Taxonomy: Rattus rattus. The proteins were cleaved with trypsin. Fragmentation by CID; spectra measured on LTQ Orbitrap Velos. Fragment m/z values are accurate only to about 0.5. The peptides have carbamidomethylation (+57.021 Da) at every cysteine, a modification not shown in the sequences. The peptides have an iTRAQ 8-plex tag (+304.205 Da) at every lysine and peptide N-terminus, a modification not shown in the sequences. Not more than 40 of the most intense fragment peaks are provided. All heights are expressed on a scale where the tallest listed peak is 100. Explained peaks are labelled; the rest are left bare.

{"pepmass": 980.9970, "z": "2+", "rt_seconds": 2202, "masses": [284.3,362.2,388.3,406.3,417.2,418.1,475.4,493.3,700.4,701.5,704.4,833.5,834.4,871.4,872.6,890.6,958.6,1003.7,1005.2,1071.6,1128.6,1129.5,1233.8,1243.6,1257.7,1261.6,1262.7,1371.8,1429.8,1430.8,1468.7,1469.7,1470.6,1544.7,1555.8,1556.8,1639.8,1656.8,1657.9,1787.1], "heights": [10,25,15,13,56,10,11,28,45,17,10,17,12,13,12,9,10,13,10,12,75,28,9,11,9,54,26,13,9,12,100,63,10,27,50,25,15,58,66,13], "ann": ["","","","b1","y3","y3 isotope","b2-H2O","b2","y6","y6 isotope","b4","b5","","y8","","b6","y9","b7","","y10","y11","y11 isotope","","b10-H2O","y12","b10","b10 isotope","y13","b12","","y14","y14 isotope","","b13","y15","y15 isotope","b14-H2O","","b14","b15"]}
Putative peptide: TSPNEGLSGNPADLER, near certain
Theoretical neutral mass: 1959.9805 Da
Error: -0.5 ppm
Bonds covered: 13 of 15
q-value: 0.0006
Protein: Plasma membrane calcium-transporting ATPase 1 (Atp2b1, P11505)
Location: 65-80
Observed mass: 1959.979 Da